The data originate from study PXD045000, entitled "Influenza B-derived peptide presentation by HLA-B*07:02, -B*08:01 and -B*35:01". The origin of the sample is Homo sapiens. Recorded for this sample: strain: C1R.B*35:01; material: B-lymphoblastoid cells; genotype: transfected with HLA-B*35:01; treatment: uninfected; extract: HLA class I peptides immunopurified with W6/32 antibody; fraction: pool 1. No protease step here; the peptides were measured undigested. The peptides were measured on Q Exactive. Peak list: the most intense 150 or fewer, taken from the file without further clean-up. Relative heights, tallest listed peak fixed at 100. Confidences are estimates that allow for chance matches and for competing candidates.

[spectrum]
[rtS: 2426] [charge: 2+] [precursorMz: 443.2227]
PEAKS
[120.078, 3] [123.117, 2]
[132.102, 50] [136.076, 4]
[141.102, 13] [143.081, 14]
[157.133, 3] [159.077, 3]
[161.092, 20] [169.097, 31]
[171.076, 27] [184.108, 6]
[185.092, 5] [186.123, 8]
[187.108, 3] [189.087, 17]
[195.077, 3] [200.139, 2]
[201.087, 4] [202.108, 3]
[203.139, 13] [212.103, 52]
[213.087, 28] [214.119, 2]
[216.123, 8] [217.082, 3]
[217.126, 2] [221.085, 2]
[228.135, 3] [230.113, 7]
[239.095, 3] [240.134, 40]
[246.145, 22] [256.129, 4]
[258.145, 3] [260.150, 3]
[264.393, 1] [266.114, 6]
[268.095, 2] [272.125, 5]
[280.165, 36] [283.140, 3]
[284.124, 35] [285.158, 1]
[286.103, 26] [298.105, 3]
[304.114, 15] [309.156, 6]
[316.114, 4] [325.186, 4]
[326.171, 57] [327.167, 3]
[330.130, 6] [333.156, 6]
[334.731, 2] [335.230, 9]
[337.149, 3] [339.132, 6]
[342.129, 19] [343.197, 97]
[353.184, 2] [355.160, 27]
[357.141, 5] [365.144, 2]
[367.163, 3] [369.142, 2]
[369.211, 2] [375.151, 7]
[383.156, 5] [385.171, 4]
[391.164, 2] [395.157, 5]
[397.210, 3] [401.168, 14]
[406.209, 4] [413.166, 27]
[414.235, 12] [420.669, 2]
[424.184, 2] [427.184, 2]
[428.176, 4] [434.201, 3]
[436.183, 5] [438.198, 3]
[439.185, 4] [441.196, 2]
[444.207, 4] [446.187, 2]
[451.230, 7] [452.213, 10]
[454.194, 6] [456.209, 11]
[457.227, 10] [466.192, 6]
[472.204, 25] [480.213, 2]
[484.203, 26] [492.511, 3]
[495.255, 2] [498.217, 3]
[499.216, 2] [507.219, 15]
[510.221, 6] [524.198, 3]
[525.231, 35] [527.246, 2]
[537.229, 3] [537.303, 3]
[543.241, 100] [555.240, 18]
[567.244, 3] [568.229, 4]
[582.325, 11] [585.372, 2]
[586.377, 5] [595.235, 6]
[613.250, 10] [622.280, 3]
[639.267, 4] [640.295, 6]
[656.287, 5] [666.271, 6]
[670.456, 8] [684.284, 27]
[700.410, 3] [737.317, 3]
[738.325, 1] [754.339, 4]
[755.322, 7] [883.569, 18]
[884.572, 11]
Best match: STDPAAPNL
Probability: 99%
Formula: C37H60N10O15
Monoisotopic mass: 884.4240 Da
Precursor error: +7.8 ppm
Share of listed intensity explained: 55%
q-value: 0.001
Protein match: Talin-1 (TLN1, Q9Y490)
Position in protein: 1323-1331
Organism: Homo sapiens
Precursor neutral mass: 884.431 Da
Peak annotations:
132.102	y1
143.081	internal AA
161.092	a2
171.076	b2-18
184.108	internal PN-28
185.092	internal DP-28
189.087	b2
212.103	internal PN
213.087	internal DP
217.082	internal TD
228.135	y2-18
240.134	internal PAA
246.145	y2
283.140	internal APN
286.103	b3-18
304.114	b3
325.186	y3-18
326.171	y3-17
343.197	y3
355.160	internal DPAA
383.156	b4-18
385.171	internal TDPA
397.210	y4-17
401.168	b4
414.235	y4
444.207	a5
451.230	internal PAAPN
454.194	b5-18
472.204	b5
525.231	b6-18
543.241	b6
582.325	y6
622.280	b7-18
640.295	b7
737.317	b8-17
738.325	b8-17 iso1
754.339	b8
Probable second peptide in the scan: APDEAAEAL, 2+, precursor 443.71. Ions: b2 169.097, y2 203.139, b3 284.124, b4 413.166, b5 484.203, b6 555.240, b7 684.284, b8 755.322